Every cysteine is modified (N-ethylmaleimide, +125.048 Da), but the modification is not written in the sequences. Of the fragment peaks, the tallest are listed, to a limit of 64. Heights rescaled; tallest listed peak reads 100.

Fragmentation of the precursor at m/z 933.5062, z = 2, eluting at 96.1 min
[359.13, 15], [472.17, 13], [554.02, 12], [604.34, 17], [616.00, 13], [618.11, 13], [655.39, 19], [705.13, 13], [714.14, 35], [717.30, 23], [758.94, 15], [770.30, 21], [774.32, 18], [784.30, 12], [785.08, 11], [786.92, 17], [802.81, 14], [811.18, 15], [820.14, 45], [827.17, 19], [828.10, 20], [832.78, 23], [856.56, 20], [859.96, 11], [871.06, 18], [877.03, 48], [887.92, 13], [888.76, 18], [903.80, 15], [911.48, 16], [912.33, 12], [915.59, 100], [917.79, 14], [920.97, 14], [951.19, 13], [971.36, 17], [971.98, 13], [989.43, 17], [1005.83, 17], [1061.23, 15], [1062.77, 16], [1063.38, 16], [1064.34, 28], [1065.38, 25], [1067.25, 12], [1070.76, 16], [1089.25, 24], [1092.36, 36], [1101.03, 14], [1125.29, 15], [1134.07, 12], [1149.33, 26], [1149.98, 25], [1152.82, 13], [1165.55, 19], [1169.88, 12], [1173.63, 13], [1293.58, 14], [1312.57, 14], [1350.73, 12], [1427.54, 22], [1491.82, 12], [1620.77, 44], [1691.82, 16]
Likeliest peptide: IIVLDYGSQYNQLIAR (very high, 99%)
Molecular formula: C85H136N22O25
Intensity explained: 32%
Cleavages seen: 11 of 15
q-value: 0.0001
Observed mass: 1864.998 Da
Order taken from the database: V3-L4, S8-Q9, Y10-Q12
Ions assigned:
[359.13, 15] y3, [472.17, 13] y4, [554.02, 12] b5, [604.34, 17] n/a, [616.00, 13] n/a, [618.11, 13] n/a, [655.39, 19] n/a, [705.13, 13] n/a, [714.14, 35] y6 or y12(2+), [717.30, 23] b6, [758.94, 15] n/a, [770.30, 21] n/a, [774.32, 18] b7, [784.30, 12] n/a, [785.08, 11] n/a, [786.92, 17] n/a, [802.81, 14] n/a, [811.18, 15] n/a, [820.14, 45] y14(2+), [827.17, 19] n/a, [828.10, 20] n/a, [832.78, 23] n/a, [856.56, 20] n/a, [859.96, 11] n/a, [871.06, 18] n/a, [877.03, 48] y15(2+), [887.92, 13] n/a, [888.76, 18] n/a, [903.80, 15] n/a, [911.48, 16] n/a, [912.33, 12] n/a, [915.59, 100] n/a, [917.79, 14] n/a, [920.97, 14] n/a, [951.19, 13] n/a, [971.36, 17] b9-H2O, [971.98, 13] n/a, [989.43, 17] b9, [1005.83, 17] n/a, [1061.23, 15] n/a, [1062.77, 16] n/a, [1063.38, 16] n/a, [1064.34, 28] n/a, [1065.38, 25] n/a, [1067.25, 12] n/a, [1070.76, 16] n/a, [1089.25, 24] n/a, [1092.36, 36] y9, [1101.03, 14] n/a, [1125.29, 15] n/a, [1134.07, 12] n/a, [1149.33, 26] y10, [1149.98, 25] n/a, [1152.82, 13] n/a, [1165.55, 19] n/a, [1169.88, 12] n/a, [1173.63, 13] n/a, [1293.58, 14] n/a, [1312.57, 14] y11, [1350.73, 12] n/a, [1427.54, 22] y12, [1491.82, 12] n/a, [1620.77, 44] b14, [1691.82, 16] b15

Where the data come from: The protein sample was treated with trypsin for digestion. Fragmentation: CID; instrument: Orbitrap Fusion Lumos. Fragment tolerance: 0.5 m/z.